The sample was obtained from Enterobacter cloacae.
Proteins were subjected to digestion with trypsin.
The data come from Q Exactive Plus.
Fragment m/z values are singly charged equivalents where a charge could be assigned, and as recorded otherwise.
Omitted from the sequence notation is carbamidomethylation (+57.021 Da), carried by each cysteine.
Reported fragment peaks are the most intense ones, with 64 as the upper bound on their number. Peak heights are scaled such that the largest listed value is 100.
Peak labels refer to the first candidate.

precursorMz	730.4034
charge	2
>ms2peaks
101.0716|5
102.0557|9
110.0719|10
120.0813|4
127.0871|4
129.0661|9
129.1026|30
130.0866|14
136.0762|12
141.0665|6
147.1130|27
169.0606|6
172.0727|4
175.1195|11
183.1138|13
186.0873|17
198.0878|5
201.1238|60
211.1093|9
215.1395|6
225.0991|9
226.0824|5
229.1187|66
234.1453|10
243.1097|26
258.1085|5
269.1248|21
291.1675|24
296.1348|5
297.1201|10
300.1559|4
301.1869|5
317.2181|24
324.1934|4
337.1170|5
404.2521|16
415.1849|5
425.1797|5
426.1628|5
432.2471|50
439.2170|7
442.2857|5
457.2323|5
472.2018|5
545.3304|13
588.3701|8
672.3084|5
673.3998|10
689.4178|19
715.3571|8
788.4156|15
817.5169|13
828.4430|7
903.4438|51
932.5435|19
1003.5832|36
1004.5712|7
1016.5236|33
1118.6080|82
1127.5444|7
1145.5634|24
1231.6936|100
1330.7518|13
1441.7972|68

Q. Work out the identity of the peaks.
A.
* 147.1130 = y1
* 234.1453 = y2
* 291.1675 = y3
* 404.2521 = y4
* 588.3701 = y6
* 689.4178 = y7
* 817.5169 = y8
* 932.5435 = y9
* 1003.5832 = y10
* 1118.6080 = y11
* 1231.6936 = y12
* 1330.7518 = y13
* 229.1187 = b2
* 457.2323 = b4
* 129.1026 = y1-H2O
* 130.0866 = y1-NH3
* 211.1093 = b2-H2O
* 324.1934 = b3-H2O
* 439.2170 = b4-H2O
* 102.0557 = a1
* 201.1238 = a2
* 300.1559 = IDA internal
* 301.1869 = KTA internal
* 415.1849 = IDAD internal

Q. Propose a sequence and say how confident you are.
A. EVIDADKTALLGSK
Certainty: 99%